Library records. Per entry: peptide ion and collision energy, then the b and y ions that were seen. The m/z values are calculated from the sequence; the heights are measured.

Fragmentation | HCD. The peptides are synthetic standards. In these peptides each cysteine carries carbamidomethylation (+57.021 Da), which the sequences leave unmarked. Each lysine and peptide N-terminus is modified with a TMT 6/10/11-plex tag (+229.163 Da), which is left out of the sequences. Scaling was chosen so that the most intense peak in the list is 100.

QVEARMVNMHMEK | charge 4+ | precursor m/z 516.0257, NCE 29
(318.6830,4) = y3^2
(358.2288,9) = b1
(376.2757,37) = y1
(387.2125,14) = y4^2
(407.2426,6) = b5^2
(452.7328,2) = y5^2
(457.2972,8) = b2
(472.7629,2) = b6^2
(475.9146,13) = b10^3
(492.5876,28) = y10^3
(505.3183,69) = y2
(509.7542,2) = y6^2
(519.5948,4) = b11^3
(522.2971,8) = b7^2
(559.2884,2) = y7^2
(562.6089,3) = b12^3
(568.6246,5) = y12^3
(579.3185,92) = b8^2
(586.3398,28) = b3
(624.8087,5) = y8^2
(636.3588,84) = y3
(644.8388,100) = b9^2
(657.3769,2) = b4
(713.3683,25) = b10^2
(773.4177,6) = y4
(778.8885,1) = b11^2
(802.8990,1) = y11^2
(843.4098,2) = b12^2
(852.4333,3) = y12^2
(1157.6299,4) = b8
(1288.6703,2) = b9

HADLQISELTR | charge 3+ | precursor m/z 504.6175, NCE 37
(175.1190,26) = y1
(184.1182,6) = b1^2
(219.6367,3) = b2^2
(276.1666,7) = y2
(277.1502,76) = b3^2
(333.6923,12) = b4^2
(367.2291,31) = b1
(389.2507,19) = y3
(397.7216,11) = b5^2
(438.2662,11) = b2
(518.2933,13) = y4
(553.2932,100) = b3
(605.3253,68) = y5
(666.3773,32) = b4
(718.4094,35) = y6
(794.4358,19) = b5
(846.4680,8) = y7

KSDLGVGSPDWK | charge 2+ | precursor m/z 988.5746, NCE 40
(376.2757,46) = y1
(558.3448,3) = b7^2
(562.3550,100) = y2
(587.4281,33) = b1
(601.8609,4) = b8^2
(674.4601,8) = b2
(677.3820,5) = y3
(707.9008,3) = b10^2
(774.4348,32) = y4
(789.4871,71) = b3
(861.4668,6) = y5
(902.5712,13) = b4
(918.4882,14) = y6
(959.5926,31) = b5
(1017.5566,5) = y7
(1058.6610,14) = b6
(1074.5781,6) = y8
(1115.6825,12) = b7
(1187.6622,11) = y9
(1202.7145,10) = b8
(1389.7212,6) = y11
(1414.7942,20) = b10

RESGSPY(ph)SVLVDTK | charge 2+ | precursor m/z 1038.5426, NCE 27
(376.2757,14) = y1
(386.2713,13) = b1
(477.3234,100) = y2
(515.3139,9) = b2
(592.3503,20) = y3
(602.3459,5) = b3
(659.3674,5) = b4
(691.4188,9) = y4
(746.3994,24) = b5
(800.3845,2) = b12^2
(804.5028,7) = y5
(903.5712,2) = y6
(1272.5823,5) = b9
(1330.6857,15) = y9
(1385.6664,5) = b10
(1417.7178,3) = y10
(1484.7347,7) = b11
(1561.7712,3) = y12
(1599.7617,35) = b12
(1690.8138,3) = y13

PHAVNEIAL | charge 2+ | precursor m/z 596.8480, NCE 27
(132.1019,1) = y1
(203.1390,6) = y2
(316.2231,1) = y3
(374.7188,5) = b5^2
(439.2401,100) = b6^2
(464.2819,1) = b2
(495.7821,53) = b7^2
(531.3007,38) = b8^2
(535.3190,2) = b3
(634.3874,6) = b4
(748.4304,2) = b5
(877.4730,9) = b6
(990.5570,4) = b7

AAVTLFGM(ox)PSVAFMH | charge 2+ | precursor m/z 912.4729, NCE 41
(156.0768,100) = y1
(287.1172,21) = y2
(301.2073,16) = b1
(372.2444,28) = b2
(434.1856,5) = y3
(471.3128,27) = b3
(505.2228,4) = y4
(572.3605,39) = b4
(685.4446,38) = b5
(788.3760,1) = y7
(832.5130,17) = b6
(889.5345,33) = b7
(1036.5698,6) = b8
(1133.6227,2) = b9

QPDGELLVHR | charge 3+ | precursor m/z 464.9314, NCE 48
(156.5926,5) = y2^2
(175.1190,67) = y1
(312.1779,24) = y2
(358.2288,100) = b1
(411.2463,25) = y3
(412.2429,5) = y7^2
(455.2816,1) = b2
(524.3303,16) = y4
(570.3085,17) = b3
(627.3300,11) = b4
(637.4144,4) = y5
(756.3726,11) = b5
(823.4785,1) = y7

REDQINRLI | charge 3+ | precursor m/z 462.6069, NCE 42
(132.1019,6) = y1
(193.6393,9) = b1^2
(245.1860,3) = y2
(258.1606,9) = b2^2
(315.6741,100) = b3^2
(379.7034,28) = b4^2
(386.2713,6) = b1
(401.2871,4) = y3
(436.2534,6) = y7^2
(493.2668,17) = b6^2
(515.3300,31) = y4
(628.4141,9) = y5
(630.3409,13) = b3
(756.4727,11) = y6
(758.3994,3) = b4
(871.4996,2) = y7
(985.5264,2) = b6
(1000.5422,2) = y8

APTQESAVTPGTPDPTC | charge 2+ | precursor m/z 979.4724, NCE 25
(179.0485,7) = y1
(280.0962,6) = y2
(301.2073,3) = b1
(377.1489,69) = y3
(492.1759,4) = y4
(589.2286,72) = y5
(690.2763,6) = y6
(747.2978,3) = y7
(756.4089,4) = b5
(844.3505,100) = y8
(914.4781,15) = b7
(945.3982,28) = y9
(1013.5465,46) = b8
(1114.5941,88) = b9
(1268.6685,2) = b11
(1369.7161,16) = b12
(1581.7958,5) = b14

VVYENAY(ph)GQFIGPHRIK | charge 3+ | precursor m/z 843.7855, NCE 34
(323.2341,4) = y3^2
(329.2386,100) = b1
(376.2757,61) = y1
(391.7635,2) = y4^2
(428.3070,72) = b2
(440.2899,29) = y5^2
(468.8007,54) = y6^2
(489.3598,26) = y2
(525.3427,20) = y7^2
(591.3704,26) = b3
(598.8769,18) = y8^2
(645.4609,6) = y3
(662.9062,5) = y9^2
(691.4169,17) = y10^2
(720.4130,29) = b4
(812.9318,7) = y11^2
(834.4559,28) = b5
(848.4503,12) = y12^2
(879.5726,11) = y5
(905.4930,27) = b6
(936.5941,30) = y6
(969.9930,6) = y14^2
(1049.6781,9) = y7
(1051.5248,14) = y15^2
(1077.5404,3) = b16^2
(1101.0590,14) = y16^2
(1196.7466,5) = y8
(1205.5441,3) = b8
(1333.6027,4) = b9
(1381.8265,4) = y10

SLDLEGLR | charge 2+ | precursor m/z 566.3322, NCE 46
(175.1190,59) = y1
(288.2030,4) = y2
(317.2022,21) = b1
(345.2245,34) = y3
(430.2863,13) = b2
(474.2671,5) = y4
(545.3132,100) = b3
(587.3511,38) = y5
(658.3973,22) = b4
(702.3781,5) = y6
(787.4399,12) = b5
(815.4622,2) = y7
(844.4614,13) = b6